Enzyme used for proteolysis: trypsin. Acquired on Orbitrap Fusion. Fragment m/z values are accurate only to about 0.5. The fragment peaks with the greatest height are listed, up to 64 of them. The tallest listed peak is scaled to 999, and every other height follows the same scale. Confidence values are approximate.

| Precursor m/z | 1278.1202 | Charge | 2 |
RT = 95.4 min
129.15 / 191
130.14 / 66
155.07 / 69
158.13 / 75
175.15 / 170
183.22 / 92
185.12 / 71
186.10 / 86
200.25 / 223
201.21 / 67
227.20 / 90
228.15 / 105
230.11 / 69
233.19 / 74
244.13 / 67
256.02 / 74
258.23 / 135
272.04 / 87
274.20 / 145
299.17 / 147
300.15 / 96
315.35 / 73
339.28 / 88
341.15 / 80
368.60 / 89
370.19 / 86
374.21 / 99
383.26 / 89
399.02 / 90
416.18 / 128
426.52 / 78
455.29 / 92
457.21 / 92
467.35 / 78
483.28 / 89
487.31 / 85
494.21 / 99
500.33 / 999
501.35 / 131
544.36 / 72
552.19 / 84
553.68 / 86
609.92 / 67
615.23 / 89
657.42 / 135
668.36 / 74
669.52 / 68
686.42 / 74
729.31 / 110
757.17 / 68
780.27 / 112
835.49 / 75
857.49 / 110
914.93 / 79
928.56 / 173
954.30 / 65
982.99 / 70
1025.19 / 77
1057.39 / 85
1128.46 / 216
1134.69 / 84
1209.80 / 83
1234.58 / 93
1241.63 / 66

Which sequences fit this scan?
1. NAINSSVSQAVGDALAEAQNDPEVR, probability 0.99

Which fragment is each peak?
y1+: 175.15
b2+: 186.10
y2+: 274.20
b3+: 299.17
b5-NH3+ or y4-NH3+: 483.28
y4+ or b5+: 500.33
y5+: 615.23
b7-H2O+: 668.36
b7+: 686.42
y6+: 729.31
y7+: 857.49
y8+: 928.56
b10-H2O+: 954.30
y9+: 1057.39
y10+ or b12+: 1128.46
y11+: 1241.63

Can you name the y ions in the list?
y1, y2, y5, y6, y7, y8, y9 and y11.

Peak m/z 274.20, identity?
Identity of m/z 274.20: y2+ - the last 2 residues (VR), charge 1+.

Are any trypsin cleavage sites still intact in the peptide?
Missed sites: 0.